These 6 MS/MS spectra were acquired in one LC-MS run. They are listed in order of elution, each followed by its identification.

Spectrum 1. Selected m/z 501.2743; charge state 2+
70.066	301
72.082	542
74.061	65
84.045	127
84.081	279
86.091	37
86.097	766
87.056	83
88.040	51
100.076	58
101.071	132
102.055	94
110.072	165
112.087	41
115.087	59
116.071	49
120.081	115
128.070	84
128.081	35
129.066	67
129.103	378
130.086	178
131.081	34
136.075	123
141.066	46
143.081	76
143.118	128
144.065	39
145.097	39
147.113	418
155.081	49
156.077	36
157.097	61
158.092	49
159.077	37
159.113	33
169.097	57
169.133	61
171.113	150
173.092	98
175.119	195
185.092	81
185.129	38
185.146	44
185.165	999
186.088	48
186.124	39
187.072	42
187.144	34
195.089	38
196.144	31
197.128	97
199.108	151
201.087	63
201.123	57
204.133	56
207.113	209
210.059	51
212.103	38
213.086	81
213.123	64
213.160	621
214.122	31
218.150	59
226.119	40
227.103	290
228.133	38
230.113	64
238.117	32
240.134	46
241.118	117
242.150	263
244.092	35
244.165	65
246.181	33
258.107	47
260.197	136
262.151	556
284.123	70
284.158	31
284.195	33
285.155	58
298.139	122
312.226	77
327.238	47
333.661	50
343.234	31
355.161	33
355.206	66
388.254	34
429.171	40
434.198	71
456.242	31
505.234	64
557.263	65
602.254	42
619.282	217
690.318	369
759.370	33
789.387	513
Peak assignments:
y1 +R 175.119
y2 +S 262.151
y4 +GD 434.198
y5 +A 505.234
y6 +N 619.282
y7 +A 690.318
y8 +V 789.387
b2 +VI 213.160
b3 +V 312.226
y1-NH3 158.092
y6-NH3 602.254
a2 185.165
AG-CO internal 101.071
AG internal 129.066
VA-CO internal 143.118
VA internal 171.113
AN internal 186.088
AGD internal 244.092
IVA internal 284.195
VAN internal 285.155
Imm-V 72.082
Imm-L/I 86.097
Imm-N 87.056
Imm-D 88.040
Imm-R-NH3 112.087
Potential peptides:
  VIVANAGDSR: 99%
Modified residues: none
Error: +3.9 ppm
Backbone bonds with an ion: 7 of 9
Source protein: Protein phosphatase ppm-1.G (ppm-1.G, P49595)
Protein's organism: Caenorhabditis elegans

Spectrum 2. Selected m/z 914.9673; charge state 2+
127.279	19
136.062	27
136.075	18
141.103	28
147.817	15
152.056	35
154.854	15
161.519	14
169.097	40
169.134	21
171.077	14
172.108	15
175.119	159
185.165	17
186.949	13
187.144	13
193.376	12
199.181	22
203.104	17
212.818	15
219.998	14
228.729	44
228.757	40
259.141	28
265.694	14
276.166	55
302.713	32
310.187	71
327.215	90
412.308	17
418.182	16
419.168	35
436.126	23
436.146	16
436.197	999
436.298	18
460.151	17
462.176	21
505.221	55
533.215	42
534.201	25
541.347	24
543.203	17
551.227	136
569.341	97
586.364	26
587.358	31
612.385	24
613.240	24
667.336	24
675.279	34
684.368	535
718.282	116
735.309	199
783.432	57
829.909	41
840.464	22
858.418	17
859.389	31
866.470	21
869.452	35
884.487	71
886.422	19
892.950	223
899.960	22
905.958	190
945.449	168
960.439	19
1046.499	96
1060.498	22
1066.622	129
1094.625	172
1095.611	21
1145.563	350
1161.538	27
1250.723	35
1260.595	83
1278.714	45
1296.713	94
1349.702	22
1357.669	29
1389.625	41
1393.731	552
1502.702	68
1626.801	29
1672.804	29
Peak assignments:
y1 +R 175.119
y2 +T 276.166
y3 +C[Carbamidomethyl] 436.197
y4 +D 551.227
y6 +PS 735.309
y8 +PI 945.449
y9 +T 1046.499
y10 +V 1145.563
y11 +D 1260.595
y12 +E 1389.625
y13 +I 1502.702
y14++ +R 829.909
y15++ +G 858.418
b3 +IGR 327.215
b5 +IE 569.341
b6 +D 684.368
b7 +V 783.432
b8 +T 884.487
b10 +PI 1094.625
b12 +PS 1278.714
b13 +D 1393.731
y2-NH3 259.141
y3-H2O 418.182
y3-NH3 419.168
y4-H2O 533.215
y4-NH3 534.201
y6-NH3 718.282
b3-NH3 310.187
b6-NH3 667.336
b8-H2O 866.470
a5 541.347
a10 1066.622
precursor-H2O++ 905.958
PSDC[Carbamidomethyl] internal 460.151
Potential peptides:
  IGRIEDVTPIPSDC[Carbamidomethyl]TR: 99%
Modified residues: carbamidomethylation on C14
Error: +2.8 ppm
Backbone bonds with an ion: 13 of 15
Source protein: Small ribosomal subunit protein uS11 (rps-14, P48150)
Protein's organism: Caenorhabditis elegans

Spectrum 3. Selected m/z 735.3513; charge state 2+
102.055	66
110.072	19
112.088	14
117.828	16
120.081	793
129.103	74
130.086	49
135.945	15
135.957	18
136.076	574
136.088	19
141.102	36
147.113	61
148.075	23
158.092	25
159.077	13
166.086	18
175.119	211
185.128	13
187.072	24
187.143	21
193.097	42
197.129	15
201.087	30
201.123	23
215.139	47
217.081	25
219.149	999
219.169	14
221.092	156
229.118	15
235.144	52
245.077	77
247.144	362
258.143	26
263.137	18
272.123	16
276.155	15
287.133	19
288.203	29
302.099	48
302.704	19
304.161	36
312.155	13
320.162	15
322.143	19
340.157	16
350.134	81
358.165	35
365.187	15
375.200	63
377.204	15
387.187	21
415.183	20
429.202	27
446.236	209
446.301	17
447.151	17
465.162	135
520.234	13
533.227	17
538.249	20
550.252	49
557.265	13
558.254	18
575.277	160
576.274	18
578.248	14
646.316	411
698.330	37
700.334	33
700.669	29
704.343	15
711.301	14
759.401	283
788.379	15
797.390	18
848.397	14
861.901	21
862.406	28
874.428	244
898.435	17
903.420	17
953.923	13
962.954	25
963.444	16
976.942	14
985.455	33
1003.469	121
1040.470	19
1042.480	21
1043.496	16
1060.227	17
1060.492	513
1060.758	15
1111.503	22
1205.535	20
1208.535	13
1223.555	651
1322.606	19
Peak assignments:
y1 +R 175.119
y2 +E 304.161
y3 +A 375.200
y4 +A 446.236
y5 +E 575.277
y6 +A 646.316
y7 +I 759.401
y8 +D 874.428
y9 +E 1003.469
y10 +G 1060.492
y11 +Y 1223.555
b2 +FV 247.144
b6 711.301
y1-NH3 158.092
y2-NH3 287.133
y5-H2O 557.265
y5-NH3 558.254
y9-H2O 985.455
y10-H2O 1042.480
y11-H2O 1205.535
a2 219.149
GE-CO internal 159.077
IA internal 185.128
GE internal 187.072
YG-CO internal 193.097
AE internal 201.087
DI-CO internal 201.123
ED-CO internal 217.081
YG internal 221.092
DI internal 229.118
VY-CO internal 235.144
ED internal 245.077
VY internal 263.137
AEA internal 272.123
GED internal 302.099
VYG internal 320.162
YGE internal 350.134
GEDI internal 415.183
YGED internal 465.162
Imm-E 102.055
Imm-R-NH3 112.088
Imm-F 120.081
Imm-Y 136.076
Potential peptides:
  FVYGEDIAEAAER: 99%
Modified residues: none
Error: +3.1 ppm
Backbone bonds with an ion: 11 of 12
Source protein: Asparagine--tRNA ligase, cytoplasmic (nars-1, Q19722)
Protein's organism: Caenorhabditis elegans

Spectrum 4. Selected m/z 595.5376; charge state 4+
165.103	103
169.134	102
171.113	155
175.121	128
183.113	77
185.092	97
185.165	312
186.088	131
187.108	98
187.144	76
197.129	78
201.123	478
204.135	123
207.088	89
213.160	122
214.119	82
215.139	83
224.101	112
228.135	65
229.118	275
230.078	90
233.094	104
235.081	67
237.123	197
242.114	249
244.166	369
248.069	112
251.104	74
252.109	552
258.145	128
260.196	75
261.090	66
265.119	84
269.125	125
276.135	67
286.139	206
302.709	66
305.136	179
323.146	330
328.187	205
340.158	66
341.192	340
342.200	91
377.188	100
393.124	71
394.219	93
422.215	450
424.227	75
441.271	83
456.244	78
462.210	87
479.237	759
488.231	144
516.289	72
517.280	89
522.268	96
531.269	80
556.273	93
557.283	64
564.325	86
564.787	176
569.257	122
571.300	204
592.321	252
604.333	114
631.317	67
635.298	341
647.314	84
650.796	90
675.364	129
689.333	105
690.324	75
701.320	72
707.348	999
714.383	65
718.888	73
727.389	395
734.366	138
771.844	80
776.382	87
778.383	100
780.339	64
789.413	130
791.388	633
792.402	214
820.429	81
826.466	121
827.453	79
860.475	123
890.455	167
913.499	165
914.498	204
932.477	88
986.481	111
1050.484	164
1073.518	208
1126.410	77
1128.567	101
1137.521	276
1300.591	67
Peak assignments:
y2 +GK 204.135
y3 +H 341.192
y4 +M[Oxidation] 488.231
y5 +F 635.298
y6 +V 734.366
y7 +G 791.388
y8 +V 890.455
y9 +C[Carbamidomethyl] 1050.484
y10 +S 1137.521
y10++ 569.257
y11 +Y 1300.591
y11++ 650.796
y12++ +T 701.320
b2 +HN 252.109
b3 +A 323.146
b4 +V 422.215
b5 +G 479.237
b6 +I 592.321
b7 +D 707.348
b8 +L 820.429
y2-NH3 187.108
y4-CH4SO 424.227
y5-CH4SO 571.300
y7-CH4SO 727.389
y10-CH4SO 1073.518
y14-NH3++ 771.844
b2-NH3 235.081
b3-H2O 305.136
b5-NH3 462.210
b7-H2O 689.333
b7-NH3 690.324
b11-H2O++ 531.269
a4 394.219
a6 564.325
AV internal 171.113
NA internal 186.088
ID-CO internal 201.123
AVG internal 228.135
ID internal 229.118
YS-H2O internal 233.094
TY-CO internal 237.123
SC[Carbamidomethyl] internal 248.069
YS internal 251.104
TY internal 265.119
GID internal 286.139
Potential peptides:
  HNAVGIDLGTTYSC[Carbamidomethyl]VGVFM[Oxidation]HGK: 99%
Modified residues: carbamidomethylation on C14 and oxidation on M19
Error: +2.8 ppm
Backbone bonds with an ion: 18 of 21
Source protein: Heat shock protein hsp-1 (hsp-1, P09446)
Protein's organism: Caenorhabditis elegans

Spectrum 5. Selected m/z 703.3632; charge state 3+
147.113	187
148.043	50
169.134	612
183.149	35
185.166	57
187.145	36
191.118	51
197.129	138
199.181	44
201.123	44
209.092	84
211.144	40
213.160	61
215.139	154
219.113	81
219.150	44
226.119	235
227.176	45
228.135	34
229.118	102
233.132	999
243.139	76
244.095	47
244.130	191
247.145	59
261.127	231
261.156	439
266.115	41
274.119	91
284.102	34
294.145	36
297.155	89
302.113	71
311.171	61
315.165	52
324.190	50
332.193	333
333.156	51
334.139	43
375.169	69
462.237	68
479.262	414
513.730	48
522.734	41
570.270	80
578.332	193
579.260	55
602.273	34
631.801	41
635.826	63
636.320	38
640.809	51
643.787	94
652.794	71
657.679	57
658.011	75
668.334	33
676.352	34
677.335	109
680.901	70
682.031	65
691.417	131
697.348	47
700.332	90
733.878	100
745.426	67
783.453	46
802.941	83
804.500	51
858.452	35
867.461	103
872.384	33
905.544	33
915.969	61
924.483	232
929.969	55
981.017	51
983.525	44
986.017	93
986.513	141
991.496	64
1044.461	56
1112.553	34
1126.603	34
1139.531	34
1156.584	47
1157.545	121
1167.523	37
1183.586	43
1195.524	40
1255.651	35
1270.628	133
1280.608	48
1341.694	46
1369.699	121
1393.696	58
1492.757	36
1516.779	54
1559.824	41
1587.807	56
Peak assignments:
y1 +K 147.113
y2 +N 261.156
y3 +A 332.193
y4 +F 479.262
y5 +V 578.332
y6 +L 691.417
y7 +L 804.500
y8 +T 905.544
y12++ 680.901
y13++ +E 745.426
y14++ +D 802.941
y15++ +E 867.461
y16++ +N 924.483
y17++ +L 981.017
b2 +M[Oxidation]L 261.127
b3 +N 375.169
b10++ 602.273
b11++ +T 652.794
y2-NH3 244.130
y3-NH3 315.165
y4-NH3 462.237
y15-H2O++ 858.452
b2-CH4SO 197.129
b3-CH4SO 311.171
b10-CH4SO 1139.531
b11-H2O++ 643.787
b12-H2O++ 700.332
a2 233.132
precursor-CH4SO+++ 682.031
precursor-H2O+++ 697.348
LV-CO internal 185.166
TL-CO internal 187.145
FA-CO internal 191.118
LL-CO internal 199.181
LV internal 213.160
TL internal 215.139
FA internal 219.113
VF-CO internal 219.150
LL internal 227.176
LN internal 228.135
NE internal 244.095
VF internal 247.145
FAN internal 333.156
Potential peptides:
  M[Oxidation]LNEDELRDATLLVFANK: 99%
Modified residues: oxidation on M1
Error: +2.8 ppm
Backbone bonds with an ion: 14 of 17
Source protein: ADP-ribosylation factor (arf-5, G5EFK4)
Protein's organism: Caenorhabditis elegans

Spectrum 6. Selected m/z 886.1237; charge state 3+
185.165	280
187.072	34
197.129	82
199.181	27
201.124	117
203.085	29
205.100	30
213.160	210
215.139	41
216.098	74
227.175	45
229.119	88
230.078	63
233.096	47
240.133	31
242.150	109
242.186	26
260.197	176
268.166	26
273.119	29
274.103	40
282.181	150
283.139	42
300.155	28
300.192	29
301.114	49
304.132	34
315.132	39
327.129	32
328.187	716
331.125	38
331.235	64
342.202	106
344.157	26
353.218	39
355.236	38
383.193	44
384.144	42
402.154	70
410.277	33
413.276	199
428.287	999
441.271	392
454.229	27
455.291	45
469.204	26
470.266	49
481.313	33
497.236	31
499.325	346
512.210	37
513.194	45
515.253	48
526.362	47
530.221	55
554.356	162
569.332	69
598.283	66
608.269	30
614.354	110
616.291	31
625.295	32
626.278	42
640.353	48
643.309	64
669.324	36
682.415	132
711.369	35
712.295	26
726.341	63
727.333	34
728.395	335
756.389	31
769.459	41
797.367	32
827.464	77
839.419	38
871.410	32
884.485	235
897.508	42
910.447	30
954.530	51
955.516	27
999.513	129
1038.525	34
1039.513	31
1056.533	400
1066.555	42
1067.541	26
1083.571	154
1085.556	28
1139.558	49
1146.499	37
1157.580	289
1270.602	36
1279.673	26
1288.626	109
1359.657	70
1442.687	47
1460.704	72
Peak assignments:
y2 +LK 260.197
y3 +A 331.235
y4 +P 428.287
y5 +A 499.325
y6 +D 614.354
y7 +N 728.395
y8 +V 827.464
y9 +G 884.485
y10 +D 999.513
y11 +G 1056.533
y12 +T 1157.580
y13 +M 1288.626
y14 +A 1359.657
y15 +T 1460.704
b2 +IV 213.160
b3 +D 328.187
b4 +I 441.271
b5 +L 554.356
b6 +Q 682.415
b8 +SQ 897.508
b9 +G 954.530
b10 +E 1083.571
y2-H2O 242.186
y4-H2O 410.277
y7-NH3 711.369
y11-H2O 1038.525
y11-NH3 1039.513
y13-H2O 1270.602
y15-H2O 1442.687
a2 185.165
a3 300.192
a4 413.276
a5 526.362
GE internal 187.072
IT-H2O internal 197.129
IL-CO internal 199.181
DI-CO internal 201.124
AM internal 203.085
MT-CO internal 205.100
IT internal 215.139
QS internal 216.098
IL internal 227.175
DI internal 229.119
ND internal 230.078
MT internal 233.096
APA internal 240.133
LQ internal 242.150
SQG internal 273.119
TGD internal 274.103
PAL internal 282.181
GEI internal 300.155
NDA internal 301.114
TAM internal 304.132
QGE internal 315.132
TGDG internal 331.125
DIL internal 342.202
QSQ internal 344.157
APAL internal 353.218
ILQ internal 355.236
Potential peptides:
  IVDILQSQGEITAMTGDGVNDAPALK: 99%
Modified residues: none
Error: +2.5 ppm
Backbone bonds with an ion: 22 of 25
Source protein: Calcium-transporting ATPase (sca-1, G5EEK8)
Protein's organism: Caenorhabditis elegans

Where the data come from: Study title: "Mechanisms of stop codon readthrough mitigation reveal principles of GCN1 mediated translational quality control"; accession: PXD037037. Organisms in this study: Caenorhabditis elegans and Homo sapiens. Protease used: trypsin. Setup: Q Exactive HF, HCD.